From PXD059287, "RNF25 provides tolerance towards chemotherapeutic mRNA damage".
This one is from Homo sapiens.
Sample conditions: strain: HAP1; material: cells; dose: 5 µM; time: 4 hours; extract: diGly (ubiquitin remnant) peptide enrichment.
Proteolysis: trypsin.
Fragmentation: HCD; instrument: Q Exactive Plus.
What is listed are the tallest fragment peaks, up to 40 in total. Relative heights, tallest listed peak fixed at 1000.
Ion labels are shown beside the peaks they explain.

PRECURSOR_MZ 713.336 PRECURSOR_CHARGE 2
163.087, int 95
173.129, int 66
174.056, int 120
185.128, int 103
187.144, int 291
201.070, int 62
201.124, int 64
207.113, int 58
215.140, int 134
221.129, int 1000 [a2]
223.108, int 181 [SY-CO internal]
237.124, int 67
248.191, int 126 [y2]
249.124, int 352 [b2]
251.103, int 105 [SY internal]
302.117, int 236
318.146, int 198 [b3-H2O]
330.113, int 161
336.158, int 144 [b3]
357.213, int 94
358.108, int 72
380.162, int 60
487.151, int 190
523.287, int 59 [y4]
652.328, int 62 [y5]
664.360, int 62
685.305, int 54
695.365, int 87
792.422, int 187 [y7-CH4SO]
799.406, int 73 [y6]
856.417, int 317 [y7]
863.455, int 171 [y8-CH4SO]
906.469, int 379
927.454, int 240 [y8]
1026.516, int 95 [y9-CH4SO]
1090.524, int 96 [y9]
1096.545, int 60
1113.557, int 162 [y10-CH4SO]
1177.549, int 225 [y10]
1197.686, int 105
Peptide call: TFSYAGFEM(+15.99)QPK(+4.03) (high)
Share of listed intensity explained: 59%; Neutral mass: 1424.657 Da